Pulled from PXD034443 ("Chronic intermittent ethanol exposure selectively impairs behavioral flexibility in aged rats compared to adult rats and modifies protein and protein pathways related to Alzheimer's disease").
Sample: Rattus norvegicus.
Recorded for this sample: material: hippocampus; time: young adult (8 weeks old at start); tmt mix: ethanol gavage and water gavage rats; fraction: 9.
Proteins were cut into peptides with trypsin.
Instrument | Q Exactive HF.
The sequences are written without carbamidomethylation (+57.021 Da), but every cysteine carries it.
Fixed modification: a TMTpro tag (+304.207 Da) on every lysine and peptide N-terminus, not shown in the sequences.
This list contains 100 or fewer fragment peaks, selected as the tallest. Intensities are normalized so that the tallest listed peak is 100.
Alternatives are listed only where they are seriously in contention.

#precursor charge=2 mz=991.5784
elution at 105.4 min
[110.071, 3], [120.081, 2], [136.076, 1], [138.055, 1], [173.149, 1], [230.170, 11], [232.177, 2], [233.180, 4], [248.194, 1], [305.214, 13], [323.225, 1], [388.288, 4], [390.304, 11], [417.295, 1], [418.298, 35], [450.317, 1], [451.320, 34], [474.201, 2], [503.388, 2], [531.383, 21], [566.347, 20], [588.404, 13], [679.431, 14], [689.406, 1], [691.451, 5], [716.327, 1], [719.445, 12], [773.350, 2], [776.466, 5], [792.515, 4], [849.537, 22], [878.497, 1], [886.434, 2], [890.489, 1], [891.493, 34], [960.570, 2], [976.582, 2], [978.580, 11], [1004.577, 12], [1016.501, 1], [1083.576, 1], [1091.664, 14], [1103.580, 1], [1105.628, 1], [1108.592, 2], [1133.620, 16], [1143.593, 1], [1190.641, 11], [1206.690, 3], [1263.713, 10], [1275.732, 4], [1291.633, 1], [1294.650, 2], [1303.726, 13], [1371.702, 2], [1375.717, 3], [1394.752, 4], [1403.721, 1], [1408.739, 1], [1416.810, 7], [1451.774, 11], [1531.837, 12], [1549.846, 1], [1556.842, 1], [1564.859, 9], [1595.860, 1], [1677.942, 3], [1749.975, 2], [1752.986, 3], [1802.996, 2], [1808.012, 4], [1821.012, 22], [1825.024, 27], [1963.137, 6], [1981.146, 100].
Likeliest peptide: LLGMGDIEGLIDK [99%]
Mods: only the fixed ones
Molecular formula: C76[13C]14H154N16[15N]4O26S
Theoretical neutral mass: 1981.1415 Da
Error: +0.4 ppm
Share of listed intensity explained: 62%
Cleavages seen: 12 of 12
Neutral mass: 1981.142 Da
Residues the ladder does not order: none
Peak identities:
mz,ion
418.30,b1
891.49,b6
451.32,y1
849.54,y5
531.38,b2
566.35,y2
1133.62,b8
679.43,y3
1091.66,y7
1303.73,b10
588.40,b3
305.21,tag ion
719.45,b4
1004.58,b7
1531.84,b12
390.30,a1
978.58,y6
1451.77,y11
1190.64,b9
1263.71,y9
1564.86,y12
1416.81,b11
691.45,a4
776.47,b5
792.52,y4
1275.73,a10
1394.75,y10
1206.69,y8
960.57,y6-H2O
503.39,a2
976.58,a7
1105.63,a8